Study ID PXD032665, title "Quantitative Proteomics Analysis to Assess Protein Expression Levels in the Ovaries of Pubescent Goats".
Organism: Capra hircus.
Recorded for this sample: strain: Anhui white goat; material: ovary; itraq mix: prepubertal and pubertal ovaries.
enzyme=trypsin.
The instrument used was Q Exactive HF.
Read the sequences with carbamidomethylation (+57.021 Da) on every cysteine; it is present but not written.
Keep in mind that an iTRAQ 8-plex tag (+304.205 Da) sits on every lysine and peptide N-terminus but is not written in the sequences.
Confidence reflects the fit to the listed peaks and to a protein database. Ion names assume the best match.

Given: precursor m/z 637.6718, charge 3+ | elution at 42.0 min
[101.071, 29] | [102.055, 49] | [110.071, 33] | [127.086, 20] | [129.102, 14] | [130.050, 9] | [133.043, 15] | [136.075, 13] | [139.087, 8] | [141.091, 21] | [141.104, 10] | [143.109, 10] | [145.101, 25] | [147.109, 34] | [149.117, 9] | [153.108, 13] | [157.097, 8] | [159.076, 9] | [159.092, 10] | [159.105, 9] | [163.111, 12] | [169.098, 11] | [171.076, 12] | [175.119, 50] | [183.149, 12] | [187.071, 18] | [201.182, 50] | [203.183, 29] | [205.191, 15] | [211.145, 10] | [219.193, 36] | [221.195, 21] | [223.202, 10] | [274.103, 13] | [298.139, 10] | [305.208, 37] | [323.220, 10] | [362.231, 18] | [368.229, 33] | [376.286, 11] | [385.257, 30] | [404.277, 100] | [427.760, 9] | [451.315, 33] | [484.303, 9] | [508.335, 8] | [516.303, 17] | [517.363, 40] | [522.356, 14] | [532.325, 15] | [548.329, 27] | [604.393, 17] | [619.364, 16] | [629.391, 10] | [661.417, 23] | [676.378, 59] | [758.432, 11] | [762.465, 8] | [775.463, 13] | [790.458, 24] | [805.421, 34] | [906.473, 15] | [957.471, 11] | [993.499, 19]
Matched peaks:
175.119  y1 +R
385.257  y3 +PL
532.325  y4 +F
619.364  y5 +S
676.378  y6 +G
805.421  y7 +E
906.473  y8 +T
993.499  y9 +S
404.277  b1 +V
517.363  b2 +I
604.393  b3 +S
661.417  b4 +G
790.458  b5 +E
368.229  y3-NH3
376.286  a1
762.465  a5
274.103  internal SGE
101.071  Imm-Q
102.055  Imm-E
Top hit: VISGEQSTEGSFPLR
Estimated probability: 99%
PTMs: only the fixed ones
Chemical formula: C76[13C]7H135N22[15N]O28
Calculated mass: 1910.0052 Da
Cleavages seen: 13 of 14
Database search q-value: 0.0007
Protein: Latent-transforming growth factor beta-binding protein 1 (LTBP1, A0A452G0T5)
Organism: Capra hircus
Precursor neutral mass: 1909.994 Da
Order taken from the database: P13-L14